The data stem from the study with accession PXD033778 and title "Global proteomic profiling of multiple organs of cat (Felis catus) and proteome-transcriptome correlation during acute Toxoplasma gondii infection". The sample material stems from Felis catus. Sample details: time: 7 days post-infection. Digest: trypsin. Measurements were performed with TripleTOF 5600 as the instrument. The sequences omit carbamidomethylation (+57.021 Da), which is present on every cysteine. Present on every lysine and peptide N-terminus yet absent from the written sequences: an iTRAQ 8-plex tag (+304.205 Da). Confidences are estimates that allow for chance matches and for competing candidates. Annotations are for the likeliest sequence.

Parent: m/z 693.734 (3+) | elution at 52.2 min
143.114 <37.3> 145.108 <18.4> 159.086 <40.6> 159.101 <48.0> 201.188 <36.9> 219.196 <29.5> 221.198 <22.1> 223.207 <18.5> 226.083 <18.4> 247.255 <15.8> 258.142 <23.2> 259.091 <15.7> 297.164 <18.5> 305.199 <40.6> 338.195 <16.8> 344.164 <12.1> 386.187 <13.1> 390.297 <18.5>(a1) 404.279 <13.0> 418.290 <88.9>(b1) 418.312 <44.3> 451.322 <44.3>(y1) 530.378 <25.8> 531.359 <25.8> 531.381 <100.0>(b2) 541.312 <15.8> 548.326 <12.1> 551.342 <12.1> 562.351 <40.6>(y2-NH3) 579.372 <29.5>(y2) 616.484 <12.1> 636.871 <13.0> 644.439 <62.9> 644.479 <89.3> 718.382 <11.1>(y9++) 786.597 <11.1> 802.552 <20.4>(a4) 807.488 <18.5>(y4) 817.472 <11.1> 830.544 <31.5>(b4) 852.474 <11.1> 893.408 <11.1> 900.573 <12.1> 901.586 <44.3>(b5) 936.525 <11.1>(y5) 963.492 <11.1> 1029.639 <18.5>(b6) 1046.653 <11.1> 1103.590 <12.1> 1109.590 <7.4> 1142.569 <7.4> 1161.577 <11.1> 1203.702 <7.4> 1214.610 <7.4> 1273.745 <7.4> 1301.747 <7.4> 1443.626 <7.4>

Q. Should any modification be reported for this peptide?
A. No, none to report.

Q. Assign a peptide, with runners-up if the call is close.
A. LLLWAQNELDQK, very strong